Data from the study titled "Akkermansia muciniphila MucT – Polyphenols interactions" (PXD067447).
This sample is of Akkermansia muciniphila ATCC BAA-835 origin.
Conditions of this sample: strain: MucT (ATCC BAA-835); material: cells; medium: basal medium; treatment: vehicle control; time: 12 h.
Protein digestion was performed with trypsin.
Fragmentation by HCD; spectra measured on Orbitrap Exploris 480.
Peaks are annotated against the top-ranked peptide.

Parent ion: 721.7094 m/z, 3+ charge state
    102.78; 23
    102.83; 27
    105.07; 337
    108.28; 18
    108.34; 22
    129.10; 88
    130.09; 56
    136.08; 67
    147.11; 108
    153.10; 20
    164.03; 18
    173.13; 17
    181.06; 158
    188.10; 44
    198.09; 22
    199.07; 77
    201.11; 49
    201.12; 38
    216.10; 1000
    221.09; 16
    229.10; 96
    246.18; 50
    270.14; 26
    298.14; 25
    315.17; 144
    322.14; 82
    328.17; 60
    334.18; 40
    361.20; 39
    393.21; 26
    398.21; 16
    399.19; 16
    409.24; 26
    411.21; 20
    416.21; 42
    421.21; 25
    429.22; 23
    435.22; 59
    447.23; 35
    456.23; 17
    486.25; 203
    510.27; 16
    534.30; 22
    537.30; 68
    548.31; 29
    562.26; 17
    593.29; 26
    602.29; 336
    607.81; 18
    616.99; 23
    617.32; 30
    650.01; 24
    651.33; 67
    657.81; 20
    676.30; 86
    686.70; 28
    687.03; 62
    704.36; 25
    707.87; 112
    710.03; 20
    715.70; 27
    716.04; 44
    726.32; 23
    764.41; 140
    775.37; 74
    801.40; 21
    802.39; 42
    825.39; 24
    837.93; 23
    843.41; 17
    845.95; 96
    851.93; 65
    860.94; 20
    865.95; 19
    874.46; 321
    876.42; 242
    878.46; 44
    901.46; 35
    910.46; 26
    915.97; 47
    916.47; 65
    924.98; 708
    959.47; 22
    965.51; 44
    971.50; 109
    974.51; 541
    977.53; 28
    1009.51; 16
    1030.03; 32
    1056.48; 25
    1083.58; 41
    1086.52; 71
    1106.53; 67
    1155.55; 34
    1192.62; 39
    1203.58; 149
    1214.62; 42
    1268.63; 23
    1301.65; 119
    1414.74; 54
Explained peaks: y_1 +K (147.11), y_2 +V (246.18), y_3 +Y (409.24), y_5 +GA (537.30), y_8 +YRD (971.50), y_8++ (486.25), y_9 +D (1086.52), y_10 +K (1214.62), y_10++ (607.81), y_11 +S (1301.65), y_11++ (651.33), y_12 +L (1414.74), y_12++ (707.87), y_13++ +L (764.41), y_14++ +Y (845.95), y_15++ +G (874.46), y_16++ +T (924.98), y_16+++ (616.99), y_17++ +V (974.51), y_17+++ (650.01), b_2 +SQ (216.10), b_3 +V (315.17), b_4 +T (416.21), b_11 (1192.62), b_17++ (959.47), y_1-H2O (129.10), y_1-NH3 (130.09), y_15-NH3++ (865.95), y_16-H2O++ (915.97), y_16-NH3++ (916.47), y_17-H2O++ (965.51), y_18-NH3++ (1030.03), b_2-H2O (198.09), b_2-NH3 (199.07), b_3-NH3 (298.14), b_4-H2O (398.21), b_4-NH3 (399.19), a_2 (188.10), parent-H2O+++ (715.70), parent-NH3+++ (716.04), VT-CO internal (173.13), VT internal (201.12), GY internal (221.09), TGY internal (322.14), GYL internal (334.18), VTGY internal (421.21), TGYL internal (435.22), Imm-Y (136.08), y_16+++ isotope (617.32)
Peptide call: SQVTGYLLSKDYRDGAYVK - 0.99
Theoretical neutral mass: 2162.1008 Da
Precursor error: +2.6 ppm
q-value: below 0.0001
Measured neutral mass: 2162.106 Da
Residues whose order the peaks leave open: S1-Q2, Y12-D14, G15-A16